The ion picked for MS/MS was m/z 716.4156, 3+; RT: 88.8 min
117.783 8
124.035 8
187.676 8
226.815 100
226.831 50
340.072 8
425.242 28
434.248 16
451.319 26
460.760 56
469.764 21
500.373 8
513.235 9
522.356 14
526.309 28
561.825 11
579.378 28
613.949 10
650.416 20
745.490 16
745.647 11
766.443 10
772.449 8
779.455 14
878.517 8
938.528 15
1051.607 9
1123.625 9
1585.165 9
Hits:
* (+304.21)-GIGYATALAFVEAGAK(+304.21) [99%]
Molecular formula: C87[13C]14H161N19[15N]4O27; Error: -1.6 ppm; Bonds covered: 9 of 15; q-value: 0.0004
Annotated peaks: y1 = 451.319 | y2 = 522.356 | y3 = 579.378 | y4 = 650.416 | b5 = 766.443 | y5 = 779.455 | y6 = 878.517 | b7 = 938.528 | b8 = 1051.607

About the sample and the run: The proteins underwent trypsin digestion. The data come from Orbitrap Fusion Lumos.